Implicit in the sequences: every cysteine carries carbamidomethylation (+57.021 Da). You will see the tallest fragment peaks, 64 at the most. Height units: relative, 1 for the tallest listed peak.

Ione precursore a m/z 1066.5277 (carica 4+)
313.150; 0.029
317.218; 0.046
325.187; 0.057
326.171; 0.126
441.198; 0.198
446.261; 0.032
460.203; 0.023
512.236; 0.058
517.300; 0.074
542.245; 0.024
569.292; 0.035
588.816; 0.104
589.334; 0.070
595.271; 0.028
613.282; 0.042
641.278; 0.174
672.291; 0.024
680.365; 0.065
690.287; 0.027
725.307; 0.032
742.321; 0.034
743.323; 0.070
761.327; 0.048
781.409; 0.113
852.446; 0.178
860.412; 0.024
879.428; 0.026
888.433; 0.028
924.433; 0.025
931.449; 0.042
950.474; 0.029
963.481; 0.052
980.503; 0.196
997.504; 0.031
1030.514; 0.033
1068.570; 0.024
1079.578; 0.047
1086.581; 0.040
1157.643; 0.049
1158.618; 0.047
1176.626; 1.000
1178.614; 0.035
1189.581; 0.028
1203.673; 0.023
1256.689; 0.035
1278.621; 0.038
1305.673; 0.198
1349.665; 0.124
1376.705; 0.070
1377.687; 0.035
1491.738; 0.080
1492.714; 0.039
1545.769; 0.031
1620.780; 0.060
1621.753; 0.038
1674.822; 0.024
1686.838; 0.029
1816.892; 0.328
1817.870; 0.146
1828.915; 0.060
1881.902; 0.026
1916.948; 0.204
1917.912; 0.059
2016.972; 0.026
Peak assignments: -
Ranked matches: unknown
Neutral mass: 4262.082 Da

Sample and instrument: Organism(s): Sordaria macrospora. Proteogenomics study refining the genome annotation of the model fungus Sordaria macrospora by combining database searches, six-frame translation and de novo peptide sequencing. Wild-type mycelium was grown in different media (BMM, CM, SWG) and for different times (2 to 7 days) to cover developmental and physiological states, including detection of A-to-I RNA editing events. The sample: strain: R19027 (wild type); genotype: wild type; genome: PRJNA391581; material: mycelium; time: 7 days; medium: BMM liquid medium; method: trypsin digestion, pH 8. Digested with trypsin.